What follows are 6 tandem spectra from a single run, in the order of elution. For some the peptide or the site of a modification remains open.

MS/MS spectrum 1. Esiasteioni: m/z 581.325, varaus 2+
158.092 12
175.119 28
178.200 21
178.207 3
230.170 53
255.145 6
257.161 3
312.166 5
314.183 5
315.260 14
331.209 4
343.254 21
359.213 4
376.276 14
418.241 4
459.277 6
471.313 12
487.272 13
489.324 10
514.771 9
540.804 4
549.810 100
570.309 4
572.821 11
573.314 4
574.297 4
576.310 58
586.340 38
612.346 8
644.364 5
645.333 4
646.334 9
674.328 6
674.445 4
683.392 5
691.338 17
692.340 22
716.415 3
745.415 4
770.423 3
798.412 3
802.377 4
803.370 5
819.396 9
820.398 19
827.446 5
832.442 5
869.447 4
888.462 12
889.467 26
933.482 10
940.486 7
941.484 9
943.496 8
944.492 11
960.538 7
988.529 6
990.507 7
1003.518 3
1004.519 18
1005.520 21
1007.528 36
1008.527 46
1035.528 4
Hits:
1. [TMT6plex]-ASALGSDGVR 60%
Peak annotations: y1-NH3 at 158.092 | y1 at 175.119 | intact tag at 230.170 | y2-NH3 at 257.161 | y3-NH3 at 314.183 | y3 at 331.209 | b3 at 459.277 | b6 at 716.415 | b8 at 888.462

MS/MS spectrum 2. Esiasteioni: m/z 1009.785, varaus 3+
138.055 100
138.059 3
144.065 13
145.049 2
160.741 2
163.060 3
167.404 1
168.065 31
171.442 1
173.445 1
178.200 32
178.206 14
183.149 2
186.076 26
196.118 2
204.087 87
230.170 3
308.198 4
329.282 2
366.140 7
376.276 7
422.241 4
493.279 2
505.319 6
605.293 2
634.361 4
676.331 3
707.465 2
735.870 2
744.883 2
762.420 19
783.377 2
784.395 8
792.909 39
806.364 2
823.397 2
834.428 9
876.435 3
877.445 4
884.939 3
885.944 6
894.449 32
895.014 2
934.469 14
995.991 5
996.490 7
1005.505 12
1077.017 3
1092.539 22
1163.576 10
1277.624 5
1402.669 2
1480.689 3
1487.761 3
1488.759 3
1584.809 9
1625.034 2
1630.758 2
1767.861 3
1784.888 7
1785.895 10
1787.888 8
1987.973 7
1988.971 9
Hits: not identified

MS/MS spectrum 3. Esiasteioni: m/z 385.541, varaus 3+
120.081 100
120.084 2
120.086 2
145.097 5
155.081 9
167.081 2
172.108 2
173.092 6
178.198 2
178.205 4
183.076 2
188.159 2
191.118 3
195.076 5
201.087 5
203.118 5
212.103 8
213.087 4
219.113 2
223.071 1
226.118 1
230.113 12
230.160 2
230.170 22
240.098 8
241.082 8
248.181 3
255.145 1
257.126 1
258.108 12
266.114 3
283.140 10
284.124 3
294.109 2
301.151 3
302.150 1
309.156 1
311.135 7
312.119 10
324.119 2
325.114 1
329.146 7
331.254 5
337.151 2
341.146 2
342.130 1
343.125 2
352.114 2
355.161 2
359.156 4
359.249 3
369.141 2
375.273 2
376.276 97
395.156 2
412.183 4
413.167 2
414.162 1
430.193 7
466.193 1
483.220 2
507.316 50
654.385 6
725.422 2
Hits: unknown

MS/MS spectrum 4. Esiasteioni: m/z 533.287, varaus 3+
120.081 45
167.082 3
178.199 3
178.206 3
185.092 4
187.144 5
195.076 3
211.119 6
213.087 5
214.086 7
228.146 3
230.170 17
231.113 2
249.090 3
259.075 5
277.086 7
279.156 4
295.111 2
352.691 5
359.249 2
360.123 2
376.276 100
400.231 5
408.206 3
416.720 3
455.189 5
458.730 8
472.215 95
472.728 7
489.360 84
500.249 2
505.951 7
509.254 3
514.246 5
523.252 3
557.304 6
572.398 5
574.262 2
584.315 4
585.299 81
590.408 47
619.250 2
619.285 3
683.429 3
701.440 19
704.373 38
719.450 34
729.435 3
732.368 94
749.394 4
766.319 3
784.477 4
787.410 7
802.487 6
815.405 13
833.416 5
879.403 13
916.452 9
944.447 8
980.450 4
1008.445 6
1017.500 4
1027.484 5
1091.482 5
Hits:
1. [Acetyl]-VNLEPM[Oxidation]HTEIK[TMT6plex] 35%
Peak annotations: intact tag at 230.170 | y1-NH3 at 359.249 | y1 at 376.276 | y2 at 489.360 | y4-H2O at 701.440 | y4 at 719.450 | b7-CH4SO at 815.405 | b7 at 879.403 | b8-CH4SO at 916.452 | b8 at 980.450 | b9-H2O at 1091.482

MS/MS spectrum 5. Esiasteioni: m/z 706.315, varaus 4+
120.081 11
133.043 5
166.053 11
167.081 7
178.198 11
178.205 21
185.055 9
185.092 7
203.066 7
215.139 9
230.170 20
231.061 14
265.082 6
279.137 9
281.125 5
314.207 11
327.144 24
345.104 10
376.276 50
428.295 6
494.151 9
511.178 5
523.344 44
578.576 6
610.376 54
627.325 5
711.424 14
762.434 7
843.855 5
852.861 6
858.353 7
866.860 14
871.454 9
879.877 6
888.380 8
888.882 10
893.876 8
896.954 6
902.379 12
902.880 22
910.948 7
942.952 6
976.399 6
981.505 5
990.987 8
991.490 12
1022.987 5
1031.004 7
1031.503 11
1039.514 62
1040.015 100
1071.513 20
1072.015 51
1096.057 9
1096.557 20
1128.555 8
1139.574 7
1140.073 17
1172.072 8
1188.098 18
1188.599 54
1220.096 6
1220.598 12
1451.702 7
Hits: none found

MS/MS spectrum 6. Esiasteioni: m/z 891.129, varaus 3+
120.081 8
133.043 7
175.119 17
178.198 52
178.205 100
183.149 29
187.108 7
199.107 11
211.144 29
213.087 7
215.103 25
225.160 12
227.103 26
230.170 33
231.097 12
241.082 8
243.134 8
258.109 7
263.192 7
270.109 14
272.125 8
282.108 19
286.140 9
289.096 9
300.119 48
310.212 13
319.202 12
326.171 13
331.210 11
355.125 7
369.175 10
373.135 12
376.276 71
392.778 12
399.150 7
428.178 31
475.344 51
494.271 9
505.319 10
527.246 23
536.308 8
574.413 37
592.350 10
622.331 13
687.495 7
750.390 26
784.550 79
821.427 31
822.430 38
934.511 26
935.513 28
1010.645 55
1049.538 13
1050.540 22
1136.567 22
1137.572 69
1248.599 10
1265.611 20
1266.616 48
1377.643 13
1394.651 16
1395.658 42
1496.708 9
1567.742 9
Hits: unidentified

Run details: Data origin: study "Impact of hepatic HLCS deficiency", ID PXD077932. The sample originates from Mus musculus. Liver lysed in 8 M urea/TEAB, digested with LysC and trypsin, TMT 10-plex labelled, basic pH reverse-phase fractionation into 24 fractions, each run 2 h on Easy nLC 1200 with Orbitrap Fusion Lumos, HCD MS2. Proteolysis: trypsin. Spectra from Orbitrap Fusion Lumos, fragmentation method HCD.